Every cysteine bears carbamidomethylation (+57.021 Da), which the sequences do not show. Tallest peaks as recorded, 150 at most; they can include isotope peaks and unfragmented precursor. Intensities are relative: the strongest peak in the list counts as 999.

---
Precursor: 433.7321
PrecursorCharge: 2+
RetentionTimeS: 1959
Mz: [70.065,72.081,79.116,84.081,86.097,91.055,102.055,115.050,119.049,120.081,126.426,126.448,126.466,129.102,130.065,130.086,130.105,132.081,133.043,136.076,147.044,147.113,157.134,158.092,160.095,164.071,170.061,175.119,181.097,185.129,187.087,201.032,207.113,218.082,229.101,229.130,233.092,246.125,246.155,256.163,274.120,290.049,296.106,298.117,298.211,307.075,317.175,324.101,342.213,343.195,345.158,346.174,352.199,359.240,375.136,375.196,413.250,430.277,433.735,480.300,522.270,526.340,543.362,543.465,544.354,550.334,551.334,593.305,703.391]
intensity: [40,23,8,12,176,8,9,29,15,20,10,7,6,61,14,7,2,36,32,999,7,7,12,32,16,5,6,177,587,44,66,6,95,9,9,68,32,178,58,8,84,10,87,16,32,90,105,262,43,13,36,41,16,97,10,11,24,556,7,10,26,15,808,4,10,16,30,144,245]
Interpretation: YCIALAR, probability 99%
Formula: C38H63N11O10S | Theoretical neutral mass: 865.4480 Da | Precursor error: +1.9 ppm | Source protein: Transcription elongation factor Spt6 (SMACR_06525, A0A8S8ZCZ9) | Location: 841-847 | Order taken from the database: none
Fragment assignments:
- Imm-L/I, 86.097
- Imm-C(cam), 133.043
- Imm-Y, 136.076
- int IA-28, 157.134
- y1-17, 158.092
- y1, 175.119
- int IA, 185.129
- y2-17, 229.130
- int CI-28, 246.125
- y2, 246.155
- int CI, 274.120
- a2, 296.106
- int IAL, 298.211
- b2, 324.101
- y3-17, 342.213
- int CIA, 345.158
- y6^2, 352.199
- y3, 359.240
- y4-17, 413.250
- y4, 430.277
- p^2, 433.735
- y5-17, 526.340
- y5, 543.362
- y6, 703.391

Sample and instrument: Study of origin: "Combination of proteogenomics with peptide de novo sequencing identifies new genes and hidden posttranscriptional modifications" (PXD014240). Sample source (organism): Sordaria macrospora. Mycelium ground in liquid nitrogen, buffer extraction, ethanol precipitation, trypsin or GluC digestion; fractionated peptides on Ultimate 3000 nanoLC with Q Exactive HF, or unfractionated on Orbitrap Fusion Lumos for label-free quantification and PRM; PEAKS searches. Recorded for this sample: strain: R19027 (wild type); genotype: wild type; genome: PRJNA391581; material: mycelium; time: 7 days; medium: BMM liquid medium; method: trypsin digestion, pH 8. Protease for the digest: trypsin.